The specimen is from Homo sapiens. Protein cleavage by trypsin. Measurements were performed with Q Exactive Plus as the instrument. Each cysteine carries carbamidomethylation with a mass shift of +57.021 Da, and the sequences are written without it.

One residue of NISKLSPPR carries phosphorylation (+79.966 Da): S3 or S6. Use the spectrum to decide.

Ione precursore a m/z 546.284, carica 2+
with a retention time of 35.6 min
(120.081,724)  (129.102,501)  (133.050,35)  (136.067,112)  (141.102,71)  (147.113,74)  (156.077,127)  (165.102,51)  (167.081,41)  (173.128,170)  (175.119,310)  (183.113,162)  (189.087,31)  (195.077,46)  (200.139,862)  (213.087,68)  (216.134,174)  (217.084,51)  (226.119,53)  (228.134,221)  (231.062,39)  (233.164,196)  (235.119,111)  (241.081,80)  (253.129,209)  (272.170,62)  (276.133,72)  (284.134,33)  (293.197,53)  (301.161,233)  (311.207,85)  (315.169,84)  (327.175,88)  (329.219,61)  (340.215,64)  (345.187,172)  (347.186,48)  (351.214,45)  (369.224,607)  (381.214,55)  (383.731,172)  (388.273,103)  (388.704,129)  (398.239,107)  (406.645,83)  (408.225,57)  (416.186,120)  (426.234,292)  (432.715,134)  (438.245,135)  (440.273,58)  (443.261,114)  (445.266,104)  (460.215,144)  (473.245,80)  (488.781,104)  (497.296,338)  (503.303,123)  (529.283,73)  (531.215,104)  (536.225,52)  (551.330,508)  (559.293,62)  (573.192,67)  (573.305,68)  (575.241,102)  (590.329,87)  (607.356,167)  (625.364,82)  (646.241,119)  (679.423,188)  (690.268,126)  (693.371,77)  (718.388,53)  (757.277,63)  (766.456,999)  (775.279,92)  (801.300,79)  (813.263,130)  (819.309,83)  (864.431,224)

The site is S6, that is, NISKLS(+79.97)PPR. Agreement with b3 at 315.169, b4 at 443.261 and y4 at 536.225 is found for S6 but not for S3.

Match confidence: 99%
Peak labels:
175.119 → y1
200.139 → a2
216.134 → internal SK
228.134 → b2
272.170 → y2
311.207 → internal ISK-H2O
315.169 → b3
329.219 → internal ISK
340.215 → y6-H3PO4^2
351.214 → y3-H2O
369.224 → y3
383.731 → y7-H3PO4^2
426.234 → b4-NH3
432.715 → y7^2
438.245 → y4-H3PO4
440.273 → y8-H3PO4^2
443.261 → b4
497.296 → precursor-H3PO4^2
536.225 → y4
551.330 → y5-H3PO4
625.364 → b6-H3PO4
679.423 → y6-H3PO4
766.456 → y7-H3PO4
864.431 → y7